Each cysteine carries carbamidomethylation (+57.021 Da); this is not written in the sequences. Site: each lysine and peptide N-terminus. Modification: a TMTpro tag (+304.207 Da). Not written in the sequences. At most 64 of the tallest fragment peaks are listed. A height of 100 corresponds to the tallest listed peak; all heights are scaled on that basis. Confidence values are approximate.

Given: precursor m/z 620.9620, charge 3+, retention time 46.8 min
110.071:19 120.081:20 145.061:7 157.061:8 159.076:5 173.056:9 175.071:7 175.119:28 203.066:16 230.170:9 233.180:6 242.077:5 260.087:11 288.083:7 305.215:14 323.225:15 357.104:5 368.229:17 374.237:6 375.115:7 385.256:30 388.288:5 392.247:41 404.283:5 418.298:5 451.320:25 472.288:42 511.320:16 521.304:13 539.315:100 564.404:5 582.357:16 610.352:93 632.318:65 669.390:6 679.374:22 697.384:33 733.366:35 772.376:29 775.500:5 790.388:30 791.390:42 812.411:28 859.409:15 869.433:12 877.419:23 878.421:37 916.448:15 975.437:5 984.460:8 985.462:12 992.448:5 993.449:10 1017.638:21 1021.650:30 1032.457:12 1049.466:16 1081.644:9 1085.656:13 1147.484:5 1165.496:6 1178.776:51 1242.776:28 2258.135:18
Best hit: SFASDGDSGTCSPLR [99%]
Share of listed intensity explained: 66%; Backbone bonds with an ion: 13 of 14; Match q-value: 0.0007; Order taken from the database: P13-L14
Assigned peaks: 120.081 [imm(F)], 145.061 [int(SG)], 159.076 [int(AS)], 173.056 [int(DG)], 175.071 [int(SD-CO)], 175.119 [y(1)+], 203.066 [int(SD)], 242.077 [int(SDG-H2O)], 260.087 [int(SDG)], 288.083 [int(DGD)], 305.215 [whole tag], 368.229 [y(3)-NH3+], 375.115 [int(SDGD)], 385.256 [y(3)+], 392.247 [b(1)+], 472.288 [y(4)+], 511.320 [a(2)+], 521.304 [b(2)-H2O+], 539.315 [b(2)+], 582.357 [a(3)+], 610.352 [b(3)+], 632.318 [y(5)+], 669.390 [a(4)+], 679.374 [b(4)-H2O+], 697.384 [b(4)+], 733.366 [y(6)+], 772.376 [y(7)-H2O+], 790.388 [y(7)+], 812.411 [b(5)+], 859.409 [y(8)-H2O+], 869.433 [b(6)+], 877.419 [y(8)+], 984.460 [b(7)+], 992.448 [y(9)+], 1049.466 [y(10)+]

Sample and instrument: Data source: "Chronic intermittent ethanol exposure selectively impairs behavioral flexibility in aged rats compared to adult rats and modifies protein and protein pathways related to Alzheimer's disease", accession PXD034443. The sample analysed here came from Rattus norvegicus. Sample conditions: material: hippocampus; time: aged (70 weeks old at start); tmt mix: ethanol gavage and water gavage rats; fraction: 19. The digestion used trypsin. The mass spectrometer used for acquisition was Q Exactive HF.